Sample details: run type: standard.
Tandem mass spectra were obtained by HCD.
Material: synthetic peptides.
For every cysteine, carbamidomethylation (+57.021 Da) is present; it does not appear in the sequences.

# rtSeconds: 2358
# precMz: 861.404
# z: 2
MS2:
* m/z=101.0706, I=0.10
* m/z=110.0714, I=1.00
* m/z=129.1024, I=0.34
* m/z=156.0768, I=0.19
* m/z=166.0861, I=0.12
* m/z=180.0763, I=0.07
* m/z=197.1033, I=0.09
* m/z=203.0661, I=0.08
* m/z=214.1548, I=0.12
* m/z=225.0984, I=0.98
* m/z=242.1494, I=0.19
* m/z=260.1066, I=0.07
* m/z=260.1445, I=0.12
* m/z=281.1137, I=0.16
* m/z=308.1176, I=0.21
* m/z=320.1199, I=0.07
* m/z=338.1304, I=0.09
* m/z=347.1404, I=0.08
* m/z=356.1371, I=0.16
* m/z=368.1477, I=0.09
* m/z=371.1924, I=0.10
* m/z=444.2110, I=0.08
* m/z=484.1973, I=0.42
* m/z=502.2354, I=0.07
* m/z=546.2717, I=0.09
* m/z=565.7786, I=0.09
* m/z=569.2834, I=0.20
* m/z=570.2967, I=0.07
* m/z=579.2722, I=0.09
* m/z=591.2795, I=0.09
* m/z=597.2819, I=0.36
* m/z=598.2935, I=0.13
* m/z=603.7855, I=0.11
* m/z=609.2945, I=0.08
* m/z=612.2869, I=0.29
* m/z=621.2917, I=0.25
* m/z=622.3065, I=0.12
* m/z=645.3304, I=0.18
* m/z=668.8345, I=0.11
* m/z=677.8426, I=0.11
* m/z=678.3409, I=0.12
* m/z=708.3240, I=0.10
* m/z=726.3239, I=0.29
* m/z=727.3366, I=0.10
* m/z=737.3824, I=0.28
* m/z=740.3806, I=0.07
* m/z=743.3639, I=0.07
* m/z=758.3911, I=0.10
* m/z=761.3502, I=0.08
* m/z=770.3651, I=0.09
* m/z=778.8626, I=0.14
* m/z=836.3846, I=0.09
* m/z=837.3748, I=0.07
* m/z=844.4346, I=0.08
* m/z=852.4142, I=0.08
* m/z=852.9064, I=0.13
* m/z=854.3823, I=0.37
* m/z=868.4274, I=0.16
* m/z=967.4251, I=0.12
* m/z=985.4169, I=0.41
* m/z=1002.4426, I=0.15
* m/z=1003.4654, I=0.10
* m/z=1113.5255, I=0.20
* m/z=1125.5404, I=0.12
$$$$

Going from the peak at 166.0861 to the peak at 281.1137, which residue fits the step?
The distance between the peaks is 115.0276, which fits the residue mass of aspartate (D), 115.0269.

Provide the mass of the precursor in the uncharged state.
1720.793 Da, from (m/z − 1.00728) × 2.

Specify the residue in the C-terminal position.
The residue is phenylalanine (F).

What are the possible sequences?
HSMQIEQMKQLSDF (0.99)

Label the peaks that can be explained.
immonium Q at 101.0706; immonium H at 110.0714; y1 at 166.0861; a2 at 197.1033; internal SD at 203.0661; internal QI-CO at 214.1548; b2 at 225.0984; internal QI at 242.1494; internal MQ at 260.1066; internal MK at 260.1445; y2 at 281.1137; b3-H2O at 338.1304; internal SMQ at 347.1404; b3 at 356.1371; y3 at 368.1477; internal QIE at 371.1924; internal QLSD at 444.2110; b4 at 484.1973; internal MQIE at 502.2354; a5 at 569.2834; b5-H2O at 579.2722; y5-H2O at 591.2795; b5 at 597.2819; y5 at 609.2945; b10-H2O++ at 612.2869; b10++ at 621.2917; b11-H2O++ at 668.8345; b6 at 726.3239; y6 at 737.3824; b13++ at 778.8626; b7 at 854.3823; y7 at 868.4274; b8 at 985.4169; b9 at 1113.5255